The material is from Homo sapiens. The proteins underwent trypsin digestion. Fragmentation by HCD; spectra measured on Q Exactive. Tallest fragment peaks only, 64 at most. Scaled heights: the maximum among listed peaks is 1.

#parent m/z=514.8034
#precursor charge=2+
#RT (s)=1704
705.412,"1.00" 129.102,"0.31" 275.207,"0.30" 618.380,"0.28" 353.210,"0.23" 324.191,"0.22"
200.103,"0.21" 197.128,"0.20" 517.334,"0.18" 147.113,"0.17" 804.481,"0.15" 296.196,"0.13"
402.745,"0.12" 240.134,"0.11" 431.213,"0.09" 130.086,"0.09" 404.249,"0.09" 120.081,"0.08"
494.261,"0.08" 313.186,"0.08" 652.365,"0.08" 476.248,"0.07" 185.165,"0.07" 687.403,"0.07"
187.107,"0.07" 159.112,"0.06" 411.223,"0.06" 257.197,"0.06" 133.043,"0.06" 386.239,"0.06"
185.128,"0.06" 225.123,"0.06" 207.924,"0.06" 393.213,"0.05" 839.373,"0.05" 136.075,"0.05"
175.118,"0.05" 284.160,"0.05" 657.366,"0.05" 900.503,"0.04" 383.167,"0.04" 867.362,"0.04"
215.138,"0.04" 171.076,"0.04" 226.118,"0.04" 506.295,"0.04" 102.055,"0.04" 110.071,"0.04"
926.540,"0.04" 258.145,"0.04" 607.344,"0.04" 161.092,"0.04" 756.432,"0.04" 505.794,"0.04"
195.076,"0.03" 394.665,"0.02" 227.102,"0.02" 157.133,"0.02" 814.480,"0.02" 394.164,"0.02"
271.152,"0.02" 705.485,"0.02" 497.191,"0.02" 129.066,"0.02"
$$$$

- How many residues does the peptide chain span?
  9 residues long.

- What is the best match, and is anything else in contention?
  1. (-17.03)-QLVSTLEKK - firm, 99%

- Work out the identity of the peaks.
  147.113 [y1]; 275.207 [y2]; 404.249 [y3]; 517.334 [y4]; 618.380 [y5]; 705.412 [y6]; 353.210 [y6^2]; 804.481 [y7]; 402.745 [y7^2]; 225.123 [b2]; 324.191 [b3]; 411.223 [b4]; 129.102 [y1-H2O]; 130.086 [y1-NH3]; 257.197 [y2-H2O]; 386.239 [y3-H2O]; 687.403 [y6-H2O]; 393.213 [b4-H2O]; 494.261 [b5-H2O]; 607.344 [b6-H2O]; 197.128 [a2]; 296.196 [a3]; 505.794 [parent-H2O^2]; 159.112 [int(VS-CO)]; 187.107 [int(VS)]; 215.138 [int(TL)]; 240.134 [int(EK-H2O)]; 258.145 [int(EK)]; 431.213 [int(STLE)]; 102.055 [E immonium]; 506.295 [parent-H2O^2 iso1]